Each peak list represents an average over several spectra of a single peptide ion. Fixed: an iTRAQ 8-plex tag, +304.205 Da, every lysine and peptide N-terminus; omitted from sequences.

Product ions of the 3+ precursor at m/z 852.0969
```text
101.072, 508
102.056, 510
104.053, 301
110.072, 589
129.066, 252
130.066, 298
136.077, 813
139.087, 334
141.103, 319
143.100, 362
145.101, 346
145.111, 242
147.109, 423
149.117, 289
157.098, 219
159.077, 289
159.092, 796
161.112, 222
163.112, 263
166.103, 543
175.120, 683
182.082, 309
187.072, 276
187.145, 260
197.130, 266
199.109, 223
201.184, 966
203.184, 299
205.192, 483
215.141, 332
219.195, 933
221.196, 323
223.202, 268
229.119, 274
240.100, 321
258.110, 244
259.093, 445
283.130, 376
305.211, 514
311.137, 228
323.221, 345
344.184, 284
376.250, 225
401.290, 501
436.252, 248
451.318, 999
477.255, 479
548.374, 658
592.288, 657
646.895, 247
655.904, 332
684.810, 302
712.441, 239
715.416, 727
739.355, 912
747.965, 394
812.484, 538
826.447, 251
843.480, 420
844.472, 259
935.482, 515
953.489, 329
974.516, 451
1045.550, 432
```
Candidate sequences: {"GDDFITLN[Deamidated]AEQAMQGAADILR": "99%"}
PTMs: deamidation on N8
Assigned peaks:
```text
101.072, 508 Q immonium
102.056, 510 E immonium
104.053, 301 M immonium
110.072, 589 unassigned
129.066, 252 unassigned
130.066, 298 unassigned
136.077, 813 unassigned
139.087, 334 unassigned
141.103, 319 unassigned
143.100, 362 unassigned
145.101, 346 unassigned
145.111, 242 unassigned
147.109, 423 unassigned
149.117, 289 unassigned
157.098, 219 unassigned
159.077, 289 unassigned
159.092, 796 unassigned
161.112, 222 unassigned
163.112, 263 unassigned
166.103, 543 unassigned
175.120, 683 y1
182.082, 309 unassigned
187.072, 276 unassigned
187.145, 260 unassigned
197.130, 266 unassigned
199.109, 223 unassigned
201.184, 966 unassigned
203.184, 299 unassigned
205.192, 483 unassigned
215.141, 332 unassigned
219.195, 933 unassigned
221.196, 323 unassigned
223.202, 268 unassigned
229.119, 274 unassigned
240.100, 321 unassigned
258.110, 244 internal-AAD
259.093, 445 unassigned
283.130, 376 unassigned
305.211, 514 tag ion
311.137, 228 unassigned
323.221, 345 unassigned
344.184, 284 unassigned
376.250, 225 unassigned
401.290, 501 y3
436.252, 248 unassigned
451.318, 999 unassigned
477.255, 479 b2
548.374, 658 unassigned
592.288, 657 b3
646.895, 247 unassigned
655.904, 332 unassigned
684.810, 302 unassigned
712.441, 239 unassigned
715.416, 727 y7
739.355, 912 b4
747.965, 394 unassigned
812.484, 538 unassigned
826.447, 251 y8-NH3
843.480, 420 y8
844.472, 259 y8 isotope
935.482, 515 b6-H2O
953.489, 329 b6
974.516, 451 y9
1045.550, 432 y10
```

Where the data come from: The specimen is from Escherichia coli. Ions fragmented via HCD.